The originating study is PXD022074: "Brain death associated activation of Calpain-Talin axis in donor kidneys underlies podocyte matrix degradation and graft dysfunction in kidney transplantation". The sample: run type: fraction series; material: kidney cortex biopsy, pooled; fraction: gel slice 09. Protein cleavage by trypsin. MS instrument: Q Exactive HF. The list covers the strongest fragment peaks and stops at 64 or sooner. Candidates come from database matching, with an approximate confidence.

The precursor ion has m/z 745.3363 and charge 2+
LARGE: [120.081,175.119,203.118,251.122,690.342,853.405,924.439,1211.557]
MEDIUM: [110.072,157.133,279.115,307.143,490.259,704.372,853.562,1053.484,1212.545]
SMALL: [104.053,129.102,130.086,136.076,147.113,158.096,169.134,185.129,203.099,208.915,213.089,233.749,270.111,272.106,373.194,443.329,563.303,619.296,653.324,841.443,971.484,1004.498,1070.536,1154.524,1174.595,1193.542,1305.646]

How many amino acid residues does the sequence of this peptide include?
13 residues long.

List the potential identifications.
FMGTEAYAESIDR
Match confidence: 99%

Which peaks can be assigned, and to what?
175.119 (y1), 490.259 (y4), 619.296 (y5), 690.342 (y6), 853.405 (y7), 924.439 (y8), 1053.484 (y9), 1154.524 (y10), 1211.557 (y11), 279.115 (b2), 158.096 (y1-NH3), 1193.542 (y11-H2O), 251.122 (a2), 104.053 (M immonium), 120.081 (F immonium), 136.076 (Y immonium)
Another precursor seems to contribute: ALMGLYHGQVLC[Carbamidomethyl]K, 2+, precursor 745.39. Ions: 147.113 (y1), 185.129 (b2), 307.143 (y2), 704.372 (y6), 1004.498 (y8), 1070.536 (b10), 1174.595 (y10), 1305.646 (y11)